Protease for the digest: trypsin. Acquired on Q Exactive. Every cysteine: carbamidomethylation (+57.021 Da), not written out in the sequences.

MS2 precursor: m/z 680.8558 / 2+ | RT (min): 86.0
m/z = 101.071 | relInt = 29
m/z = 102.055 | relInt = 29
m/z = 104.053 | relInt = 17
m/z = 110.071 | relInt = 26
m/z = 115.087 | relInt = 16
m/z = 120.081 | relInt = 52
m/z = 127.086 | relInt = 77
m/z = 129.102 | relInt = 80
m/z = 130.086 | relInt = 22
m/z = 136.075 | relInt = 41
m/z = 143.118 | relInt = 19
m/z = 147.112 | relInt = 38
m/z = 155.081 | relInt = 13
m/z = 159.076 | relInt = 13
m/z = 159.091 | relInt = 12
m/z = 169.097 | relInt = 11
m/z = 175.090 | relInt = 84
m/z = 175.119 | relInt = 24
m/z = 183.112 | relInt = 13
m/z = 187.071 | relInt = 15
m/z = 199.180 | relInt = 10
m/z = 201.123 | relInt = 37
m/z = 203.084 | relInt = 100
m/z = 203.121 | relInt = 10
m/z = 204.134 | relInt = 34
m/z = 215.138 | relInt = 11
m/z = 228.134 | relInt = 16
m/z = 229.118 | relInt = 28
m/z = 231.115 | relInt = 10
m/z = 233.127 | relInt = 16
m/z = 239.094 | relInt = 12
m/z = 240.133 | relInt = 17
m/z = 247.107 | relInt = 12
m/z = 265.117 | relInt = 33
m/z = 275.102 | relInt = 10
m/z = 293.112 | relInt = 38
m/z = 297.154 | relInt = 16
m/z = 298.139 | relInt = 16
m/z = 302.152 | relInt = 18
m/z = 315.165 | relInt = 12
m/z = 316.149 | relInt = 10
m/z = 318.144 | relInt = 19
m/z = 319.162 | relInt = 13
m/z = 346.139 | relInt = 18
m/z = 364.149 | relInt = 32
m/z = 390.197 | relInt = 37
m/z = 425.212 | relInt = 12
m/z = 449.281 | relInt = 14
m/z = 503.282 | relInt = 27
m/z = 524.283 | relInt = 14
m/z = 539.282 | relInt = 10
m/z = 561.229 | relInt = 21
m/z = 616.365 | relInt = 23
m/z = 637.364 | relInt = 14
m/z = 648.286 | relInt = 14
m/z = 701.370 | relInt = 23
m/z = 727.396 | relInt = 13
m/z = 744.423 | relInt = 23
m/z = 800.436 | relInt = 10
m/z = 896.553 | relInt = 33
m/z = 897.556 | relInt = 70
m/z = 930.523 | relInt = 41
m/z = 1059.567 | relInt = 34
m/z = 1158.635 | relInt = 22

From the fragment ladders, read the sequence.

Charge 2+ and m/z 680.8558 put the neutral mass of the precursor at 1359.697 Da.

y series, reading in from the C-terminus, initial value water plus a proton (19.018):
y1 147.112: +128.094 = K
y2 204.134: +57.022 = G
y3 319.162: +115.028 = D
y4 390.197: +71.035 = A
y5 503.282: +113.085 = L/I
y6 616.365: +113.083 = L/I
y7 744.423: +128.058 = Q
y9 930.523: +186.100 = a gap that could be S + V
y10 1059.567: +129.044 = E
y11 1158.635: +99.068 = V
Delta (MH+ - last y): 202.07 = a gap that could be A + M, or D + S

b-ion series, N-terminus onward, starting at 1.007 (a proton):
b2 203.084: +202.077 = a gap that could be A + M, or D + S, or T + T
b3 302.152: +99.068 = V

The steps fix [gap 202.077]VE[gap 186.100]QLLADGK, where a mass stands for residues that they leave open. L stands for leucine or isoleucine, which have the same mass.

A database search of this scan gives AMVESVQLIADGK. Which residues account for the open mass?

- AM: calculated 202.078, observed 202.077
- SV: calculated 186.100, observed 186.100
Total: 1359.707 Da calculated, 1359.697 Da from the precursor.

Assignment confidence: 0.90
Identified fragments: b2 at 203.084; a2 at 175.090; y1-H2O at 129.102; y9 at 930.523; y1 at 147.112; y4 at 390.197; y10 at 1059.567; y2 at 204.134; Q immonium at 101.071; E immonium at 102.055; y5 at 503.282; y7 at 744.423; y6 at 616.365; y1-NH3 at 130.086; y11 at 1158.635; b3 at 302.152; M immonium at 104.053; internal VES-H2O at 298.139; internal SVQ-H2O at 297.154; y3 at 319.162; y7-NH3 at 727.396; internal SVQ at 315.165; internal VES at 316.149